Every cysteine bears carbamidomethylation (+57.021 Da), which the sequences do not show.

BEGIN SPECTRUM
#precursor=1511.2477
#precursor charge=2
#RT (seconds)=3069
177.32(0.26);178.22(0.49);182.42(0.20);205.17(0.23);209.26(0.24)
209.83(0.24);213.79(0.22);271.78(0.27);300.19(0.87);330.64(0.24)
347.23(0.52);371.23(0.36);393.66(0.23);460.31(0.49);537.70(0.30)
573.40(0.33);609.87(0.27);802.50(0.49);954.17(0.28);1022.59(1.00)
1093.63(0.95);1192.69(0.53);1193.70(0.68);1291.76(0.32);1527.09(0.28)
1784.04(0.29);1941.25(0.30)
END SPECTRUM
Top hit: SVLATTDASGNYSFDNSVVAGYTQILSLK (confidence 90%)
Mods: none
Molecular formula: C133H209N33O47
Theoretical neutral mass: 3020.4979 Da
Share of listed intensity explained: 60%
Bonds covered: 10 of 28
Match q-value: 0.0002
Measured neutral mass: 3020.481 Da
Peak assignments:
347.23,y3 +SLK
460.31,y4 +L
573.40,y5 +I
802.50,y7 +TQ
1022.59,y9 +GY
1093.63,y10 +A
1192.69,y11 +V
1291.76,y12 +V
300.19,b3 +SVL
371.23,b4 +A
1193.70,y11 M+1

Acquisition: Species of origin: Flavobacterium johnsoniae UW101. Sample details: strain: UW101; extract: SDS-PAGE gel bands, trypsin digest. The protease used was trypsin. MS used: Orbitrap Fusion Lumos.